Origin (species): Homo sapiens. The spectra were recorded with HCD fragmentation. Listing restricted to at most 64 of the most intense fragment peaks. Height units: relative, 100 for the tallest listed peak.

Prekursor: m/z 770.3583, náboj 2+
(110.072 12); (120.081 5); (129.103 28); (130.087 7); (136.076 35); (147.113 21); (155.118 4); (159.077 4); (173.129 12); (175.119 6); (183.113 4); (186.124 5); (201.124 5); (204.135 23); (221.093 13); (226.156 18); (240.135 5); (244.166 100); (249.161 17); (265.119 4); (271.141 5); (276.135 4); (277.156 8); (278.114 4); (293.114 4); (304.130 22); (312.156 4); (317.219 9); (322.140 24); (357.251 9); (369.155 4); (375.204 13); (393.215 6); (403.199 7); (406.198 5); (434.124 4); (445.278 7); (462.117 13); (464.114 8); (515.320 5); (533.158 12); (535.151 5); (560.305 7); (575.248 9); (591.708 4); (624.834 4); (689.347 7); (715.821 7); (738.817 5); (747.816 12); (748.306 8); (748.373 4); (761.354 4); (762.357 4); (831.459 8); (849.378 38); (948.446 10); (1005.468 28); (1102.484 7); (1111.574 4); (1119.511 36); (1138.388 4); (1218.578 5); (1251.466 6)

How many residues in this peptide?
Peptide length = 14 residues.

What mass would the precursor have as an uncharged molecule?
From (m/z − 1.00728) × 2 we get 1538.702 Da.

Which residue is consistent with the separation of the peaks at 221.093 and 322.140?
The two peaks differ by 101.047; this matches threonine (T), residue mass 101.048.

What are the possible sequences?
YGTVNGVC(cam)EDQLGK, very strong, 99%

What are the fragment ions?
  147.113 y1
  204.135 y2
  317.219 y3
  445.278 y4
  560.305 y5
  689.347 y6
  849.378 y7
  948.446 y8
  1005.468 y9
  1119.511 y10
  1218.578 y11
  221.093 b2
  322.140 b3
  129.103 y1-H2O
  130.087 y1-NH3
  186.124 y2-H2O
  1102.484 y10-NH3
  304.130 b3-H2O
  403.199 b4-H2O
  575.248 b6-NH3
  761.354 precursor-H2O^2
  159.077 GT internal
  173.129 TV-CO internal
  183.113 TV-H2O internal
  201.124 TV internal
  271.141 VNG internal
  136.076 imm Y

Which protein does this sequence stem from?
E3 ubiquitin-protein ligase HECTD1 (HECTD1, Q9ULT8), residues 1237 to 1250.